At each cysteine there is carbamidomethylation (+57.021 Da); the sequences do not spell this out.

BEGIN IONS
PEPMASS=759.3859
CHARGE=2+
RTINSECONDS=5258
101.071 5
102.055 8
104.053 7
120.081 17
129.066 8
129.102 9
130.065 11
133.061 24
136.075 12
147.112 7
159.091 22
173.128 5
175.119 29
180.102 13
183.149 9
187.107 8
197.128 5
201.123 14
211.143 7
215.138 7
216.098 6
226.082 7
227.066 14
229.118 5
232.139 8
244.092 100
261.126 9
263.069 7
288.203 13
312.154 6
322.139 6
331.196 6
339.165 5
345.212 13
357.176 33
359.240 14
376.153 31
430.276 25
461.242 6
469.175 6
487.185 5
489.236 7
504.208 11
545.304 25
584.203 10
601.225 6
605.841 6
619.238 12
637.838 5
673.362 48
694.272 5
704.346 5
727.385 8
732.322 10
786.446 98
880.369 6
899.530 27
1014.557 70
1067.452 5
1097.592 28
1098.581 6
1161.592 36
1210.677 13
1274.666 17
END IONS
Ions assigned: 175.119 is y(1) +R, 288.203 is y(2) +I, 359.240 is y(3) +A, 430.276 is y(4) +A, 545.304 is y(5) +D, 673.362 is y(6) +Q, 786.446 is y(7) +L, 899.530 is y(8) +I, 1014.557 is y(9) +D, 1161.592 is y(10) +M[Oxidation], 1274.666 is y(11) +L, 637.838 is y(11)(2+), 244.092 is b(2) +DQ, 357.176 is b(3) +L, 504.208 is b(4) +M[Oxidation], 619.238 is b(5) +D, 732.322 is b(6) +I, 1097.592 is y(10)-CH4SO, 1210.677 is y(11)-CH4SO, 605.841 is y(11)-CH4SO(2+), 226.082 is b(2)-H2O, 227.066 is b(2)-NH3, 339.165 is b(3)-H2O, 487.185 is b(4)-NH3, 601.225 is b(5)-H2O, 216.098 is a(2), 727.385 is parent-CH4SO(2+), 201.123 is DI-CO internal, 229.118 is DI internal, 261.126 is LM[Oxidation] internal, 263.069 is M[Oxidation]D internal, 376.153 is LM[Oxidation]D internal, 489.236 is LM[Oxidation]DI internal, 101.071 is immonium Q, 104.053 is immonium M
Likeliest peptide: DQLM[Oxidation]DILQDAAIR (99%)
Modified residues: oxidation on M4 | Molecular formula: C63H108N18O23S | Theoretical neutral mass: 1516.7555 Da | Precursor error: +1.1 ppm | Measured neutral mass: 1516.757 Da | Order not shown by the fragments: D1-Q2

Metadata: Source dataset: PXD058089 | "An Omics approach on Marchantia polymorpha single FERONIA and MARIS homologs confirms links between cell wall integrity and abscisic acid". The biological source of the sample is Marchantia polymorpha. The sample: run type: fraction series; material: thallus with rhizoids; pooled conditions: Tak-1, Tak-2, Mpfer-1, Mpmri-1; extract: strong cation exchange fractionation; fraction: SCX fraction 5. Digestion enzyme: trypsin. The mass spectrometer used was Q Exactive Plus, with HCD as the fragmentation method.